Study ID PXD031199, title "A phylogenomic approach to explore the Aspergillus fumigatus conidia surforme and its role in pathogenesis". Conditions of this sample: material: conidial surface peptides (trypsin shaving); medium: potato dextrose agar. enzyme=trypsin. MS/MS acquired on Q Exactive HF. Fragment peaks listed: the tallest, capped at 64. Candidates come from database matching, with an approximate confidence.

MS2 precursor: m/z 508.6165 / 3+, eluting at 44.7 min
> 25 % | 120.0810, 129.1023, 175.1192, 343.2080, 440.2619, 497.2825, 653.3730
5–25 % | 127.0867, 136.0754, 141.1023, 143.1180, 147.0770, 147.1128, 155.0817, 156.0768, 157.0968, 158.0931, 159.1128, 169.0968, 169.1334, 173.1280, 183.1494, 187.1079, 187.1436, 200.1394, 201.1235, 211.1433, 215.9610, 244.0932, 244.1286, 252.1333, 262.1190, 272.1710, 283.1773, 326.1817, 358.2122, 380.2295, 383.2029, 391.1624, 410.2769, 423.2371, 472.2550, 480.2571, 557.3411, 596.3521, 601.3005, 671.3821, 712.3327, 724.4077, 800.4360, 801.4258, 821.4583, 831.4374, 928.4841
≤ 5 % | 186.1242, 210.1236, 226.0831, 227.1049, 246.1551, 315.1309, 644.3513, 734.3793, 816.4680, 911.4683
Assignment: KAPLFNEAGVGPPAR 99%
Modified residues: none
Error: +1.3 ppm
Explained intensity: 78%
From protein: Hydrophobic surface binding protein A (NFIA_004090, A1DK14)
Position in protein: 110-124
Neutral mass: 1522.828 Da
Specificity: one end was not made by the enzyme
Peak assignments: 175.1192 [y1 +R], 246.1551 [y2 +A], 343.2080 [y3 +P], 440.2619 [y4 +P], 497.2825 [y5 +G], 596.3521 [y6 +V], 653.3730 [y7 +G], 724.4077 [y8 +A], 200.1394 [b2 +KA], 410.2769 [b4 +PL], 557.3411 [b5 +F], 671.3821 [b6 +N], 800.4360 [b7 +E], 928.4841 [b9 +AG], 158.0931 [y1-NH3], 326.1817 [y3-NH3], 423.2371 [y4-NH3], 480.2571 [y5-NH3], 911.4683 [b9-NH3], 127.0867 [internal-GP-CO], 129.1023 [internal-GV-CO], 141.1023 [internal-AP-CO], 155.0817 [internal-GP], 157.0968 [internal-GV], 169.0968 [internal-AP], 183.1494 [internal-PL-CO], 211.1433 [internal-PL], 226.0831 [internal-NE-H2O], 244.0932 [internal-NE], 252.1333 [internal-GPP], 262.1190 [internal-FN], 315.1309 [internal-NEA], 358.2122 [internal-PLF], 391.1624 [internal-FNE], 472.2550 [internal-PLFN], 601.3005 [internal-PLFNE], 120.0810 [immonium F]